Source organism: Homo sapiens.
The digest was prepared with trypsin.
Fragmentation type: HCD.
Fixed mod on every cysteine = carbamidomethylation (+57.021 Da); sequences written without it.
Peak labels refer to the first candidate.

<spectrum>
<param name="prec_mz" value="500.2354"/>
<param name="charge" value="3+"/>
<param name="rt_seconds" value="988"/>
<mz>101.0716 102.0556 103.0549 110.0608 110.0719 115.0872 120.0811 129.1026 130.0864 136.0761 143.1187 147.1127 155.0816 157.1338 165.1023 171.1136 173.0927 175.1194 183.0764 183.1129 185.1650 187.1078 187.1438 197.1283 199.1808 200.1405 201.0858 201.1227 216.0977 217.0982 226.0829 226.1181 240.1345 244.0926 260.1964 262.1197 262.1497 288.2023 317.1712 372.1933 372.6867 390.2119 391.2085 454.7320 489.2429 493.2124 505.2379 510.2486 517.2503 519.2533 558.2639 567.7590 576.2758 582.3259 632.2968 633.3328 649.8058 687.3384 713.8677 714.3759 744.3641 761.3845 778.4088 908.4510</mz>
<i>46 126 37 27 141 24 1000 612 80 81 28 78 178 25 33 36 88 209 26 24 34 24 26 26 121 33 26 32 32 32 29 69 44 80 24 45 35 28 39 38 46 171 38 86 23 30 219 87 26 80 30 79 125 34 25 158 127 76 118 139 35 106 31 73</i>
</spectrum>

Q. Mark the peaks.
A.
120.0811 → imm(F)
505.2379 → y_4
175.1194 → y_1
390.2119 → y_3
633.3328 → y_5
649.8058 → y_10(2+)
102.0556 → a_1
576.2758 → y_9(2+)
761.3845 → y_6
173.0927 → a_2
510.2486 → y_8-18(2+)
454.7320 → y_7(2+)
244.0926 → internal NE
519.2533 → y_8(2+)
567.7590 → y_9-17(2+)
908.4510 → y_7
372.6867 → y_6-17(2+)
101.0716 → imm(Q)
262.1197 → internal FN
317.1712 → y_5(2+)
372.1933 → y_3-18
744.3641 → y_6-17
262.1497 → y_2
216.0977 → internal QS
226.0829 → internal NE-18
201.0858 → b_2
183.0764 → b_2-18

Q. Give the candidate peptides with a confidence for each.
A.
1. EAFNEFQKDQSR, probability 99%